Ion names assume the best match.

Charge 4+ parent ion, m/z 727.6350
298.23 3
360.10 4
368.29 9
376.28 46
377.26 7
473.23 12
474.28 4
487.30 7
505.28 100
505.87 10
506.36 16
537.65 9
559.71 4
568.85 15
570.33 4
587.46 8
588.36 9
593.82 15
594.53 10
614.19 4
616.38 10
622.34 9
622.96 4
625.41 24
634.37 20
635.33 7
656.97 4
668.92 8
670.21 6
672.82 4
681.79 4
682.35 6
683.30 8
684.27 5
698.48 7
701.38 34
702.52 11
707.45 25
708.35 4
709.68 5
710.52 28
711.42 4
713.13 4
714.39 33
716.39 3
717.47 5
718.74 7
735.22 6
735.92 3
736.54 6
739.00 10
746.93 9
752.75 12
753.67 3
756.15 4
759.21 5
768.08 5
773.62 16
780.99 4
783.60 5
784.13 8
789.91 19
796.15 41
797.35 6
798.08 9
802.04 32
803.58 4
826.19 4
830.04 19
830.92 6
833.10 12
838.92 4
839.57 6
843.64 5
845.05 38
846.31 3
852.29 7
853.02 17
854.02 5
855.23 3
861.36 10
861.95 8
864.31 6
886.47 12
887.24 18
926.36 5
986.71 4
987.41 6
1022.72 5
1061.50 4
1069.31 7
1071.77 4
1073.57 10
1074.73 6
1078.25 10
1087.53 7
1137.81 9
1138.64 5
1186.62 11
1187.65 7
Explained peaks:
368.29 → y4^2
376.28 → y1
377.26 → y1 13C
487.30 → y2-H2O
505.28 → y2
568.85 → y8^2
570.33 → b6-H2O
588.36 → b6
616.38 → y3-H2O
625.41 → y9^2
634.37 → y3
635.33 → y3 13C
683.30 → b7-H2O
701.38 → b7
702.52 → b7 13C
707.45 → b14-H2O^2
710.52 → y11^2
716.39 → b14^2
739.00 → y12^2
773.62 → b16^2
789.91 → y13^2
830.04 → b17^2
833.10 → y14^2
861.36 → y15^2
886.47 → b18^2
1073.57 → b10
1074.73 → b10 13C
1078.25 → b22-H2O^2
1137.81 → b23^2
1186.62 → b11
1187.65 → b11 13C
First choice: TTLSGQLPQFIGSTGGLLNSAETEEK[TMT6plex]
Probability: 99%
Alternative assignments: none
Theoretical neutral mass: 2906.5076 Da; Backbone bonds with an ion: 15 of 25; Neutral mass: 2906.511 Da; Order not fixed by the main ion series: T1-Q6, P8-F10, N19-E22

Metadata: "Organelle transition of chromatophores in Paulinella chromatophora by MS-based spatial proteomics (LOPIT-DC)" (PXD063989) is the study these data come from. Sample organism: Paulinella chromatophora. Spatial proteomics (LOPIT-DC) of the amoeba Paulinella chromatophora to map protein localisation, including the recently acquired photosynthetic chromatophore organelle. Four independent cultures were lysed and fractionated by differential ultracentrifugation into 10 fractions plus whole cell lysate, which were TMT-labelled and pooled per replicate. Bead-beating lysis, differential centrifugation into 10 fractions plus lysate; protein aggregation capture with trypsin digestion; TMT 11-plex labelling and pooling; 8 peptide fractions by BioSPE PepFrac tips; Orbitrap Fusion Lumos. Sample details: material: cells; channels: 10 differential centrifugation fractions plus whole cell lysate. For digestion, trypsin was used. For these measurements the instrument was Orbitrap Fusion Lumos and fragmentation was done by CID. The fragment scans are low resolution (about ±0.5 m/z).